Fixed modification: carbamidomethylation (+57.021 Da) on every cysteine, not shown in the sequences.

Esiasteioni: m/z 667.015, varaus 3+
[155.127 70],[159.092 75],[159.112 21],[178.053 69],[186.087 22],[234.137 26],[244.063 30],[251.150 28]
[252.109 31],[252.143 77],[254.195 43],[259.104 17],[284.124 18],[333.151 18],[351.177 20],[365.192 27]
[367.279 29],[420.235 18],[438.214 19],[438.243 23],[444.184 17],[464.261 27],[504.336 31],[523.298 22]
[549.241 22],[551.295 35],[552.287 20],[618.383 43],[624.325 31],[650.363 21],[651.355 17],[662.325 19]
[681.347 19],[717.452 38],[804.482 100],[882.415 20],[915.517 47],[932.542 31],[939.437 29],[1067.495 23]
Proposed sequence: K(+8)DSVWGSGGGQQSVNHLVK(+8), probability 99%
Molecular formula: C73[13C]12H135N23[15N]4O28
Calculated monoisotopic mass: 1998.0254 Da
Source protein: Programmed cell death protein 4 (PDCD4, Q53EL6)
Location: 311-329
Protein's organism: Homo sapiens
Precursor neutral mass: 1998.023 Da
Ion assignments:
y1 155.13
immonium W 159.09
GQ internal 186.09
b2-H2O 234.14
HL internal 251.15
NH internal 252.11
b2 252.14
y2 254.20
GSGG internal 259.10
VNH internal 351.18
NHL internal 365.19
y3 367.28
b4-H2O 420.24
b4 438.24
VNHL internal 464.26
y4 504.34
y5 618.38
b5 624.33
b6 681.35
y6 717.45
y7 804.48
b9 882.42
y8-NH3 915.52
y8 932.54
b10 939.44
b11 1067.50

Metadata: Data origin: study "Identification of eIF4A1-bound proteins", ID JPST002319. In terms of species, the sample is from Homo sapiens. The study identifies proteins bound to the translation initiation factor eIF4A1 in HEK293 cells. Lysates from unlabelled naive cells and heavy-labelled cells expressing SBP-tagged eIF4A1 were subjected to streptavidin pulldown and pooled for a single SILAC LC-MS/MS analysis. Experimental condition: strain: HEK293; material: cells; extract: streptavidin pulldown; silac mix: light naive cells vs heavy SBP-tagged eIF4A1-expressing cells. Cleaved with trypsin. Source instrument: Q Exactive.